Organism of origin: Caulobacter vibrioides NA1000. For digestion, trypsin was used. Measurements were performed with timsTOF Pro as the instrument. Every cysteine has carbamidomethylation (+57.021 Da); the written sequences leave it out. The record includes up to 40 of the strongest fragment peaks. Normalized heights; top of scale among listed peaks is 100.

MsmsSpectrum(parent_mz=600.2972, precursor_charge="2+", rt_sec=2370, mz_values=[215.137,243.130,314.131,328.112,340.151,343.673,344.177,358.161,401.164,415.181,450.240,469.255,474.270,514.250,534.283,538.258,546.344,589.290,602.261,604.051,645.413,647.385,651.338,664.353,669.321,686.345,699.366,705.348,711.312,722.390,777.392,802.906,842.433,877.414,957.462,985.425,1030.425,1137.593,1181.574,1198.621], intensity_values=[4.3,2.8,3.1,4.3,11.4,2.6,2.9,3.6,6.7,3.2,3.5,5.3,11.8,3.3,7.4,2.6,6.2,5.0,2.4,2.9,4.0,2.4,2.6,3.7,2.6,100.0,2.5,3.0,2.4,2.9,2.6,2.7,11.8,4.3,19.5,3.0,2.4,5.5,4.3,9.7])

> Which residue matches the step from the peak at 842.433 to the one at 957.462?
gap=115.029; residue=aspartate (D); residue mass=115.027

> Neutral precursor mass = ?
1198.580 Da, i.e. (m/z − 1.00728) × 2.

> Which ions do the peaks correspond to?
mz,ion
474.27,y4
589.29,y5 +D
686.35,y6 +P
343.67,y6^2+
842.43,y8 +GV
957.46,y9 +D
243.13,b2 +EI
358.16,b3 +D
415.18,b4 +G
514.25,b5 +V
669.32,y6-NH3
340.15,b3-H2O
215.14,a2
328.11,int(PDD)

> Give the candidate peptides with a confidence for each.
- EIDGVPDDIAR	very high, 99%

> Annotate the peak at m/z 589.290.
The ion y5 gives the peak at m/z 589.290; it corresponds to the last 5 residues (DDIAR), charge 1+.

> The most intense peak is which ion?
m/z 686.345 is due to y6, that is, the last 6 residues (PDDIAR), charge 1+.

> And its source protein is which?
Large ribosomal subunit protein uL16 (rplP, B8H4E1), residues 105 to 115.